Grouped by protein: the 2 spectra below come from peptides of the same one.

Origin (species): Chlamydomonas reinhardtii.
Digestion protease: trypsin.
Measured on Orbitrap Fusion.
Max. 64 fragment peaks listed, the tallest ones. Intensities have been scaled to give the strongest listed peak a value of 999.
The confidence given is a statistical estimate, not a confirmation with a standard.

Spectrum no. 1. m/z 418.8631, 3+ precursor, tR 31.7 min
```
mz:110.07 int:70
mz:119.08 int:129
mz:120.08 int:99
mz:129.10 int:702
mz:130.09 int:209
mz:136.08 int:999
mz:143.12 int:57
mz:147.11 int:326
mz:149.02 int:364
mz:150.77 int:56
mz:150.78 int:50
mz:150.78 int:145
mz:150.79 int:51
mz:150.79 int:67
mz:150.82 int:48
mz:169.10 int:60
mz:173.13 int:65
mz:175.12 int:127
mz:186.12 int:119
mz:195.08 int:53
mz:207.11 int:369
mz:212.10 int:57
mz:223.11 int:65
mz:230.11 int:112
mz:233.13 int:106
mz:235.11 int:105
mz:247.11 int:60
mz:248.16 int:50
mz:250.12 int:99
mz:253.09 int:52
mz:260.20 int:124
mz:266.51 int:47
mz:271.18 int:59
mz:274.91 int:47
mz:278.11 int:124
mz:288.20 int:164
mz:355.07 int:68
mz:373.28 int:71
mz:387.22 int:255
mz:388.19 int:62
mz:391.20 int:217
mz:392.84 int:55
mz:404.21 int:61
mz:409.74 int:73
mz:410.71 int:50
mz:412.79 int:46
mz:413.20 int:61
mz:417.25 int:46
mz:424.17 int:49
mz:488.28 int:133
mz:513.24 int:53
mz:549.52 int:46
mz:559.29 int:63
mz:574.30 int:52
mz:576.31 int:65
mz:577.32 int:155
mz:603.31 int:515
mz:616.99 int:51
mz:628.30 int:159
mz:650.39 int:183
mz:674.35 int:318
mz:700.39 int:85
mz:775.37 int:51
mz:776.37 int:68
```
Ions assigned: 136.08 = Imm-Y, 129.10 = y(1)-H2O, 147.11 = y(1), 130.09 = y(1)-NH3, 628.30 = y(6), 230.11 = b(2), 120.08 = Imm-F, 110.07 = Imm-H, 388.19 = y(7) 2+, 404.21 = y(4), 271.18 = y(3)-H2O, 212.10 = b(2)-H2O, 513.24 = y(9) 2+, 775.37 = y(7)
Peptide matches:
#1 TQYSFSHDAAK (0.99)

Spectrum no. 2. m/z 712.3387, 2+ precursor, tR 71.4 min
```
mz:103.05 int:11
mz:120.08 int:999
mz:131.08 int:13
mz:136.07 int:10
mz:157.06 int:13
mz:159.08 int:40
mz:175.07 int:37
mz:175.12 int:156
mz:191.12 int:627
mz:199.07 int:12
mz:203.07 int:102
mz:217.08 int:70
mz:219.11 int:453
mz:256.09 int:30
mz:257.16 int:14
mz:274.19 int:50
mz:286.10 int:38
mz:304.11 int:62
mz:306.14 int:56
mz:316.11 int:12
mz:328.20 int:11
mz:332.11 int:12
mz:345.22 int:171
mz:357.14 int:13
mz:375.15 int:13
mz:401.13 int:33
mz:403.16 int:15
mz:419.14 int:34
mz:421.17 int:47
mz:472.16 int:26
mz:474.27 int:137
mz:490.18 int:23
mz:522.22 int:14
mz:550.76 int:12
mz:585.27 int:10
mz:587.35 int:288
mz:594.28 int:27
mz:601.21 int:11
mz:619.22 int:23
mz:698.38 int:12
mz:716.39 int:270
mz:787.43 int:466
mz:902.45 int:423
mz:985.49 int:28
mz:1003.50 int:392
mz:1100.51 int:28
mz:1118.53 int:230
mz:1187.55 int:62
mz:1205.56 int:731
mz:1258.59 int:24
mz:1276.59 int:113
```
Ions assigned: 120.08 = Imm-F, 1205.56 = y(11), 191.12 = a(2), 787.43 = y(7), 219.11 = b(2), 902.45 = y(8), 1003.50 = y(9), 587.35 = y(5), 716.39 = y(6), 1118.53 = y(10), 345.22 = y(3), 175.12 = y(1), 474.27 = y(4), 1276.59 = y(12), 203.07 = internal-SD, 217.08 = internal-DT, 1187.55 = y(11)-H2O, 304.11 = internal-SDT, 306.14 = b(3), 274.19 = y(2), 421.17 = b(4), 159.08 = internal-AS, 286.10 = internal-SDT-H2O, 175.07 = internal-SD-CO, 419.14 = internal-SDTD, 1100.51 = y(10)-H2O, 985.49 = y(9)-H2O, 594.28 = y(11)-H2O 2+, 1258.59 = y(12)-H2O, 403.16 = b(4)-H2O, 257.16 = y(2)-NH3, 522.22 = b(5), 131.08 = internal-AS-CO, 550.76 = y(10)-H2O 2+, 332.11 = internal-DTD, 316.11 = internal-DAE, 698.38 = y(6)-H2O, 199.07 = internal-DT-H2O, 328.20 = y(3)-NH3
Peptide matches:
#1 FASDTDAELEAVR (0.99)

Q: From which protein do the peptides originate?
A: Formate--tetrahydrofolate ligase (CHLRE_13g566000v5, A0A2K3CZE0).

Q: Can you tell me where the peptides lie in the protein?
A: FASDTDAELEAVR (460-472), TQYSFSHDAAK (569-579).

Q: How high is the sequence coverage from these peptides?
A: 24 of 637 amino acid residues (4%).